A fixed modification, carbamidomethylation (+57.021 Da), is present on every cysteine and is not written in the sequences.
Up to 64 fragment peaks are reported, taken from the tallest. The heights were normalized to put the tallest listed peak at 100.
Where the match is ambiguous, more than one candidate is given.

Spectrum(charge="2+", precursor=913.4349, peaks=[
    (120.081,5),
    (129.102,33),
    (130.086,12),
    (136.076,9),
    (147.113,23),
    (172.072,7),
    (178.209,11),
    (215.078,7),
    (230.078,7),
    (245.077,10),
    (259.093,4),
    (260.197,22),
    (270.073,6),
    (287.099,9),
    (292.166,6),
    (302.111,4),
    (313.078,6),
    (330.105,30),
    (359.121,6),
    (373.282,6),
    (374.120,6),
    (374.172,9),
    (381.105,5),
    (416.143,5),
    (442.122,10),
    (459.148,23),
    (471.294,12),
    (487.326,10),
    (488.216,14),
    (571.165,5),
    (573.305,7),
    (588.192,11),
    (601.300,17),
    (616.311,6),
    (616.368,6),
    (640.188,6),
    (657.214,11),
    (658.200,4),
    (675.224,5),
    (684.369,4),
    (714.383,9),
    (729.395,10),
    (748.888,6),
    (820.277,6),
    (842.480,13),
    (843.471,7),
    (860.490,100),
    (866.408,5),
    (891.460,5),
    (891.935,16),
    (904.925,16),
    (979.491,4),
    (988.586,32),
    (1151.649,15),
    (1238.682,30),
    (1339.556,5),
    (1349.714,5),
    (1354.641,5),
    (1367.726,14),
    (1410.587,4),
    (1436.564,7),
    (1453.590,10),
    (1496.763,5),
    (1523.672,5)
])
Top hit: (ac)-GN(deam)DEESYKPFENLLK, 0.90
Calculated monoisotopic mass: 1824.8418 Da
Error: +7.4 ppm
Intensity explained: 64%
Cleavages seen: 11 of 14
Annotation: y7 at 860.490, y1-H2O at 129.102, y8 at 988.586, y10 at 1238.682, y1 at 147.113, y2 at 260.197, internal PFENL at 601.300, p-NH3²⁺ at 904.925, y9 at 1151.649, internal PFEN at 488.216, y11 at 1367.726, y7-H2O at 842.480, y1-NH3 at 130.086, b12 at 1453.590, y4 at 487.326, internal DE at 245.077, internal PFE at 374.172, Imm-Y at 136.076, internal PFENLL at 714.383, b12-NH3 at 1436.564, y7-NH3 at 843.471, internal YK at 292.166, internal DEE at 374.120, y12²⁺ at 748.888, y5 at 616.368, b7-H2O at 820.277, y3 at 373.282, Imm-F at 120.081, y12 at 1496.763, y11-H2O at 1349.714, internal EE at 259.093, y11²⁺ at 684.369

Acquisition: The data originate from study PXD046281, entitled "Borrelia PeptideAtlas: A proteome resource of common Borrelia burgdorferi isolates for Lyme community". The sample material stems from Borreliella burgdorferi. The sample: run type: fraction series; strain: B31-5A4; extract: total proteome, high pH reversed-phase fractionation; fraction: fraction 12.